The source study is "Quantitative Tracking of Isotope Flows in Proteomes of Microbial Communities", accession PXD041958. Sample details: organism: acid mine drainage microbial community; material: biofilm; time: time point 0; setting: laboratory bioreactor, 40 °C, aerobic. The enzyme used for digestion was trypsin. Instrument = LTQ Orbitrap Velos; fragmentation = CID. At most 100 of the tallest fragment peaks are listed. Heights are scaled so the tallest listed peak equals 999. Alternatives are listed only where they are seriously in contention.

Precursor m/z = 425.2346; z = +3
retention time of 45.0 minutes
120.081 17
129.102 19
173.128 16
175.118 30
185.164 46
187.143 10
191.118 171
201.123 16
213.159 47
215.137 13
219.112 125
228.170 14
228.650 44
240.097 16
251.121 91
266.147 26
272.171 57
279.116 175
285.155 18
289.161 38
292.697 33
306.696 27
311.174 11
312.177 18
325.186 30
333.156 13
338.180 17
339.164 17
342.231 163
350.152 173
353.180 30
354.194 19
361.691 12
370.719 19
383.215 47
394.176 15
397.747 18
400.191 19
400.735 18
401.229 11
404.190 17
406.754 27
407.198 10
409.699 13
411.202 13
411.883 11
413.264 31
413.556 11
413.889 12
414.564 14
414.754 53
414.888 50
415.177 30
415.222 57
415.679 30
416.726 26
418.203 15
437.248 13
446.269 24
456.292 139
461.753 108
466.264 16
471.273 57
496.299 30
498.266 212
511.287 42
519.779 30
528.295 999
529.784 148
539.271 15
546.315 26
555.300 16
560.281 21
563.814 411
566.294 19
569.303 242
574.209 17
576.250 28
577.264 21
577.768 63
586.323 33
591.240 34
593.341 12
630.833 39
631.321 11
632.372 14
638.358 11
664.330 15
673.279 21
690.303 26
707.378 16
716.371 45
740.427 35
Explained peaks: 528.295 [y9 2+] | 563.814 [y10 2+] | 191.118 [a2] | 342.231 [y6 2+] | 456.292 [y4] | 219.112 [b2] | 471.273 [y8 2+] | 228.650 [y4 2+] | 591.240 [b5] | 292.697 [y5 2+] | 175.118 [y1] | 519.779 [y9-NH3 2+] | 406.754 [y7 2+] | 690.303 [b6] | 673.279 [b6-NH3] | 397.747 [y7-H2O 2+] | 120.081 [immonium F] | 574.209 [b5-NH3] | 555.300 [y10-NH3 2+] | 228.170 [internal VK] | 333.156 [b3]
Leading candidate: FANEEVKPLAR (0.99)
Molecular formula: C57H92N16O17
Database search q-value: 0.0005
Precursor neutral mass: 1272.682 Da
Order taken from the database: P8-A10